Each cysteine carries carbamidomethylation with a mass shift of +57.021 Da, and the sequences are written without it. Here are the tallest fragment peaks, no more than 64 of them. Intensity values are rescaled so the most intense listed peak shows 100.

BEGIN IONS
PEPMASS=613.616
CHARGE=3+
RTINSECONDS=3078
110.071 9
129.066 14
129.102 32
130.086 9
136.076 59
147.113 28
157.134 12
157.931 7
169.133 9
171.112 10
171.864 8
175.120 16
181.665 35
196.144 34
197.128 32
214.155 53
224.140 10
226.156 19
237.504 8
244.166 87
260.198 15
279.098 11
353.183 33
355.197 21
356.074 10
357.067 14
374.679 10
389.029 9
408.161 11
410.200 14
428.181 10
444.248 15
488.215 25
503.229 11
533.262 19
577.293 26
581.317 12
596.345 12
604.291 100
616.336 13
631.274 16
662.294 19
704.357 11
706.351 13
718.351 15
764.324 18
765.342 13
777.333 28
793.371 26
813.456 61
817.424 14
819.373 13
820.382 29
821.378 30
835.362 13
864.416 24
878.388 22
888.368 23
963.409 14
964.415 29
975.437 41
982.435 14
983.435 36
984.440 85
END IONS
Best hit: AIGHGWGNAPTDEADAEK 90%
PTMs: none; Elemental formula: C78H115N23O29; Monoisotopic mass: 1837.8231 Da; Matched intensity: 31%; Cleavages seen: 7 of 17; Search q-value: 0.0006; From protein: Probable lipase LipE (lipE, P72041); Location: 67-84; Organism: Mycobacterium tuberculosis; Precursor neutral mass: 1837.826 Da; Order not shown by the fragments: A1-N8, A14-E17
Assigned peaks:
H immonium: 110.07
y1-H2O: 129.10
y1-NH3: 130.09
y1: 147.11
a2: 157.13
a3: 214.16
b3-H2O: 224.14
y9 2+: 488.22
y5: 533.26
b6-H2O: 604.29
y6: 662.29
y7: 777.33
b8: 793.37
b9: 864.42
y8: 878.39
y9: 975.44

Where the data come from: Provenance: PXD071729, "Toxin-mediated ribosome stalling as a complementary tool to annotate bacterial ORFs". Source species: Mycobacterium tuberculosis H37Rv. The digest was prepared with trypsin. The instrument used was Orbitrap Eclipse.